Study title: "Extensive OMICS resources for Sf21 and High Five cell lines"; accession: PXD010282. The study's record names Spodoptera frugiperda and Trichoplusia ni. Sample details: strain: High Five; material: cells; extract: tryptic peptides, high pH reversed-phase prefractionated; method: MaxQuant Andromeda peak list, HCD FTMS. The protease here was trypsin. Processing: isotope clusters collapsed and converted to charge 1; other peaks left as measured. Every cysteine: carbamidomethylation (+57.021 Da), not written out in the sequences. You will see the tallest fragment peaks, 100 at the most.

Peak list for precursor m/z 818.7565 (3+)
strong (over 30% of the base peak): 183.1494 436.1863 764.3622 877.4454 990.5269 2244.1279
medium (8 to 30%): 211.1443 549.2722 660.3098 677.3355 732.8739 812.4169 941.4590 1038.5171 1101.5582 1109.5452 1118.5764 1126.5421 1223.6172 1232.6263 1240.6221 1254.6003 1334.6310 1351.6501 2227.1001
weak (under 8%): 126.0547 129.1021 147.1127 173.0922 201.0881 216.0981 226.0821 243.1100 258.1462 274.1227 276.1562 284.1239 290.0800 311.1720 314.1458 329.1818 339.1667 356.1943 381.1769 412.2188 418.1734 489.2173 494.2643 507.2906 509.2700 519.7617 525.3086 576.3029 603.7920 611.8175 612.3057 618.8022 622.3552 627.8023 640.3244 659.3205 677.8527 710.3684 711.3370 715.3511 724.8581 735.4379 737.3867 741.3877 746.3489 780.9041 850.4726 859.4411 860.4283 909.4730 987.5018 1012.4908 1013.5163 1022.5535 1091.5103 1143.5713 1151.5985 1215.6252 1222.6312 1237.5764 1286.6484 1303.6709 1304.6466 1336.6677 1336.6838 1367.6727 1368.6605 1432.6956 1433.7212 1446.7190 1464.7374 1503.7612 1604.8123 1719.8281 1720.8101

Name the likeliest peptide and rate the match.
LPPADKLDTAEANQLLSQLCEK (0.99)

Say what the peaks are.
877.4454 = y7, 764.3622 = y6, 990.5269 = y8, 183.1494 = a2, 2244.1279 = y20, 436.1863 = y3, 549.2722 = y4, 211.1443 = b2, 677.3355 = y5, 1232.6263 = y10, 2227.1001 = y20-NH3, 1101.5582 = y9-NH3, 732.8739 = b14^2+, 1038.5171 = y18^2+, 1118.5764 = y9, 660.3098 = y5-NH3, 1151.5985 = b11, 1303.6709 = y11, 243.1100 = int. NQ, 412.2188 = int. PADK, 1336.6677 = b13, 1222.6312 = b12, 329.1818 = int. LSQ, 622.3552 = b6, 276.1562 = y2, 216.0981 = int. SQ, 1022.5535 = b10, 381.1769 = int. PPAD, 258.1462 = y2-H2O, 1719.8281 = y15, 659.3205 = y5-H2O, 129.1021 = y1-H2O, 284.1239 = int. PAD, 850.4726 = b8, 1432.6956 = y12, 1286.6484 = y11-NH3, 290.0800 = int. CE, 509.2700 = int. PPADK, 314.1458 = int. ANQ, 860.4283 = y15^2+, 859.4411 = y7-H2O, 1446.7190 = b14-H2O, 147.1127 = y1, 1503.7612 = y13, 274.1227 = int. LC, 1215.6252 = y10-NH3, 311.1720 = int. LSQ-H2O, 576.3029 = b11^2+, 611.8175 = b12^2+, 1604.8123 = y14, 780.9041 = b15-NH3^2+, 339.1667 = y5^2+, 418.1734 = y3-H2O, 494.2643 = b5, 173.0922 = int. TA, 356.1943 = int. NQL, 489.2173 = int. SQLC, 746.3489 = y6-H2O, 735.4379 = b7, 1464.7374 = b14, 201.0881 = int. AE

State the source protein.
Lysine--tRNA ligase (LOC113493447, A0A7E5VG71, Trichoplusia ni), residues 409 to 430.

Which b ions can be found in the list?
b2, b5, b6, b7, b8, b10, b11, b12, b13 and b14.

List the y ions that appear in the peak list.
y1, y2, y3, y4, y5, y6, y7, y8, y9, y10, y11, y12, y13, y14, y15, y18 and y20.